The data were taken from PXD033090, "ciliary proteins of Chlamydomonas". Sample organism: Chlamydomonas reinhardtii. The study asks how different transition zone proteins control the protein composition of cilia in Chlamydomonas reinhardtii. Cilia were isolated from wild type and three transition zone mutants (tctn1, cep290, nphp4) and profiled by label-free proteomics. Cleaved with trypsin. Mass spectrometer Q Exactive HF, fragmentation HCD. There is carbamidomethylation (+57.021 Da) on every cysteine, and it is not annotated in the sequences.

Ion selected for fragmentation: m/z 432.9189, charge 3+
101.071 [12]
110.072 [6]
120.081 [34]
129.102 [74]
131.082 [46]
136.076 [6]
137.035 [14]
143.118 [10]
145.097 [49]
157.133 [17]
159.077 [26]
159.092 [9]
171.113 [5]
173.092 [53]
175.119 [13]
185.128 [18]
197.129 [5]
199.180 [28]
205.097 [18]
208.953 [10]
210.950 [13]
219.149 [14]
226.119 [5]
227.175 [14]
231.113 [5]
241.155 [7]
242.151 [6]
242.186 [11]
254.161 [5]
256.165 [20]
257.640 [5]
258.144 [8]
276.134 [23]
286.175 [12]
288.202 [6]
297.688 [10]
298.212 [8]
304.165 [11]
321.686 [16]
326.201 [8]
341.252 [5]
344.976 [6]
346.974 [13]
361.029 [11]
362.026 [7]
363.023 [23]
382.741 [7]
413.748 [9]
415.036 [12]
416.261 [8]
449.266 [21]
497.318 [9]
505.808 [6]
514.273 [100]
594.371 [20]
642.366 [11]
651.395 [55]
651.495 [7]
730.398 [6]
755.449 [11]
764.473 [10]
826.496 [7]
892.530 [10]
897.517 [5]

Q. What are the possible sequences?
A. SAVFGAIGPPRPK
Confidence: 99%

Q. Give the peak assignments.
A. 120.081 is imm F | 129.102 is y1-H2O | 131.082 is a2 | 159.077 is b2 | 242.151 is int. GAI | 258.144 is b3 | 276.134 is int. FGA | 297.688 is y5²⁺ | 304.165 is int. VFG | 326.201 is y6²⁺ | 382.741 is y7²⁺ | 497.318 is y4 | 594.371 is y5 | 651.395 is y6 | 764.473 is y7 | 892.530 is y9
Likely co-fragmented peptide: TALLAALKPQGGR, charge 3, m/z 432.60; its peaks: 173.092 is b2 | 175.119 is y1 | 286.175 is b3 | 514.273 is y5 | 642.366 is y6 | 755.449 is y7 | 897.517 is y9